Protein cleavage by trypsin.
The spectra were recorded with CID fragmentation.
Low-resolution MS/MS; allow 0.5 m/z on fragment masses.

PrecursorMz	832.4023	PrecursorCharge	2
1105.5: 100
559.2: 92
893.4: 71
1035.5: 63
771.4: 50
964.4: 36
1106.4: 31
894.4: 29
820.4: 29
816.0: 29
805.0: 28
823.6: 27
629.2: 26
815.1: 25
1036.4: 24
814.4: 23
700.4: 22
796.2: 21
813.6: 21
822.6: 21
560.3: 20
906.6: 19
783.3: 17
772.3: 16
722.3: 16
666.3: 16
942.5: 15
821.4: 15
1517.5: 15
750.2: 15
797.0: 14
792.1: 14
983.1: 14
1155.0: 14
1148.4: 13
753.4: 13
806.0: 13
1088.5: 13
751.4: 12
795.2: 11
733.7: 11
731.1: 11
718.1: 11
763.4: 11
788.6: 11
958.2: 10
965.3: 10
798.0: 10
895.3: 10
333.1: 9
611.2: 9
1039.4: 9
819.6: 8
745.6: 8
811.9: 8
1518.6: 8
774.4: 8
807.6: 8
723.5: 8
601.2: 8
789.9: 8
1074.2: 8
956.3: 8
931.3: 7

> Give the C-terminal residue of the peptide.
The residue is lysine (K).

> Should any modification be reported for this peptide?
Nope.

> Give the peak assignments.
y2 +WK: 333.1
y4 +PE: 559.2
y5 +Y: 722.3
y7 +GN: 893.4
y8 +A: 964.4
y9 +A: 1035.5
y10 +I: 1148.4
b6: 629.2
b7 +A: 700.4
b8 +A: 771.4
b10 +GN: 942.5
b11 +Y: 1105.5
b14 +PEW: 1517.5
b6-18: 611.2
b8-18: 753.4
b11-17: 1088.5
a6: 601.2
p-18^2: 823.6
y4+i: 560.3
y5+i: 723.5
b8+i: 772.3
y7+i: 894.4
y8+i: 965.3
y9+i: 1036.4
b11+i: 1106.4
b14+i: 1518.6

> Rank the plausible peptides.
DLTDAIAAGNYPEWK
Confidence: 99%
Other candidates: none in contention

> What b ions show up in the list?
b6, b7, b8, b10, b11 and b14.